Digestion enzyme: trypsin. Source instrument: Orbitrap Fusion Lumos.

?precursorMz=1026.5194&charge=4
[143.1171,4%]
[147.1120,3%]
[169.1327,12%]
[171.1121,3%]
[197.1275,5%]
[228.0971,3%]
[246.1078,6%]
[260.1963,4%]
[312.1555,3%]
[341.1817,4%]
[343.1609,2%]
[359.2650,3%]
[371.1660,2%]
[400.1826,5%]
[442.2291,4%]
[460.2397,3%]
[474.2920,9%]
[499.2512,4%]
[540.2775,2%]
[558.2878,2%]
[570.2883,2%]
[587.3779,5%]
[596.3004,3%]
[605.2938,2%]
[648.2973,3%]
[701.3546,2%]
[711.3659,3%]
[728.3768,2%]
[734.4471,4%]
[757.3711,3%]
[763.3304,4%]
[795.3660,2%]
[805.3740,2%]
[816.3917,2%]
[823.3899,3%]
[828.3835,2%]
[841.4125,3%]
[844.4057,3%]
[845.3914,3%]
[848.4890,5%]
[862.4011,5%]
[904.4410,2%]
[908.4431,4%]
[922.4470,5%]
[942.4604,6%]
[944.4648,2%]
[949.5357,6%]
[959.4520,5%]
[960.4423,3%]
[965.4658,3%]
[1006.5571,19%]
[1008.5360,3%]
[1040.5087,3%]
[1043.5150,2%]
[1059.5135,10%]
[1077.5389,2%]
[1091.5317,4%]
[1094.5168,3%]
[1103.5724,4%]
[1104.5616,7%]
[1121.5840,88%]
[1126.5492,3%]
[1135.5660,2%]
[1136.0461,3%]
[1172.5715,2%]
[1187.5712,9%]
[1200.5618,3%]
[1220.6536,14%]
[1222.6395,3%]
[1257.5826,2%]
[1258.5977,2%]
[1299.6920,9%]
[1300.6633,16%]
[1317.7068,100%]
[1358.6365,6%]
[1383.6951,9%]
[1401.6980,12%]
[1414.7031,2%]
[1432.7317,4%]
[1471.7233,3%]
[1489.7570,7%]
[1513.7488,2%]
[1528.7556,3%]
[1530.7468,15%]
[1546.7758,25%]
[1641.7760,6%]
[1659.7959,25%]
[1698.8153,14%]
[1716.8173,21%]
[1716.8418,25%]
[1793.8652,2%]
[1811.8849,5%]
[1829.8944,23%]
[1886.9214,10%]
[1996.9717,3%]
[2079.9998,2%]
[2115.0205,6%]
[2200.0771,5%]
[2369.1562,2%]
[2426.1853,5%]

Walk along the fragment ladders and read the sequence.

The precursor, m/z 1026.5194 with charge state 4+, has neutral mass 4102.048 Da.

y ions in order from the C-terminus, measured from water plus a proton (19.018):
y1 147.1120: +128.0942 = K
y2 260.1963: +113.0843 = L/I
y3 359.2650: +99.0687 = V
y4 474.2920: +115.0270 = D
y5 587.3779: +113.0859 = L/I
y6 734.4471: +147.0692 = F
y7 848.4890: +114.0419 = N
y8 949.5357: +101.0467 = T
y9 1006.5571: +57.0214 = G
y10 1121.5840: +115.0269 = a mass that would fit D
y11 1220.6536: +99.0696 = V
y12 1317.7068: +97.0532 = P
y13 1432.7317: +115.0249 = D
y14 1489.7570: +57.0253 = G
y15 1546.7758: +57.0188 = G
Subtract the last y ion from the whole peptide (MH+): 2556.28 = residues left unassigned

b series, read from the N-terminus, beginning at a proton (1.007):
b? 246.1078: +245.1005 = tentatively M + N, order unknown
b? 460.2397: +214.1319 = tentatively L/I + T, order unknown
b? 823.3899: +363.1502 = residues left unassigned
b? 922.4470: +99.0571 = V
b? 1059.5135: +137.0665 = H
b? 1187.5712: +128.0577 = Q
b? 1300.6633: +113.0921 = L/I
b? 1401.6980: +101.0347 = T
b? 1530.7468: +129.0488 = E
b? 1659.7959: +129.0491 = E
b? 1716.8173: +57.0214 = G
b? 1829.8944: +113.0771 = L/I
b? 1886.9214: +57.0270 = G

Between the cleavages of b 1886.9214 and y 1546.7758, by the precursor mass: 670.37 = residues left unassigned

Putting the steps together: <245.1005><214.1319><363.1502>VHQLTEEGLG<670.37>GGDPV<115.0269>GTNFLDVLK. This is not a full sequence. Any L could be I.

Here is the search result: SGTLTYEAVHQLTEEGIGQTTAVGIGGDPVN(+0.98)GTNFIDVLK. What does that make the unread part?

245.1005 = SGT (calculated 245.101)
214.1319 = LT (calculated 214.132)
363.1502 = YEA (calculated 363.143)
670.37 = QTTAVGI (calculated 670.365)
115.0269 = N(+0.98) (calculated 115.027)
Whole peptide: calculated 4102.038 Da, measured 4102.048.

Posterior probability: 99%
Fragment assignments:
147.1120 → y(1)+
260.1963 → y(2)+
359.2650 → y(3)+
474.2920 → y(4)+
587.3779 → y(5)+
734.4471 → y(6)+
848.4890 → y(7)+
949.5357 → y(8)+
1006.5571 → y(9)+
1121.5840 → y(10)+
1220.6536 → y(11)+
1317.7068 → y(12)+
1432.7317 → y(13)+
1489.7570 → y(14)+
1546.7758 → y(15)+
1222.6395 → y(25)++
246.1078 → b(3)+
460.2397 → b(5)+
823.3899 → b(8)+
922.4470 → b(9)+
1059.5135 → b(10)+
1187.5712 → b(11)+
1300.6633 → b(12)+
1401.6980 → b(13)+
701.3546 → b(13)++
1530.7468 → b(14)+
1659.7959 → b(15)+
1716.8173 → b(16)+
1829.8944 → b(17)+
1886.9214 → b(18)+
1103.5724 → y(10)-H2O+
1104.5616 → y(10)-NH3+
1299.6920 → y(12)-H2O+
1528.7556 → y(15)-H2O+
228.0971 → b(3)-H2O+
341.1817 → b(4)-H2O+
442.2291 → b(5)-H2O+
605.2938 → b(6)-H2O+
805.3740 → b(8)-H2O+
904.4410 → b(9)-H2O+
1383.6951 → b(13)-H2O+
757.3711 → b(14)-NH3++
1641.7760 → b(15)-H2O+
1698.8153 → b(16)-H2O+
1811.8849 → b(17)-H2O+
1996.9717 → b(19)-H2O+
1136.0461 → b(22)-NH3++
2369.1562 → b(23)-H2O+
2426.1853 → b(24)-H2O+
143.1171 → int. AV-CO
169.1327 → int. PV-CO
171.1121 → int. AV
197.1275 → int. PV
312.1555 → int. DPV
343.1609 → int. IGGD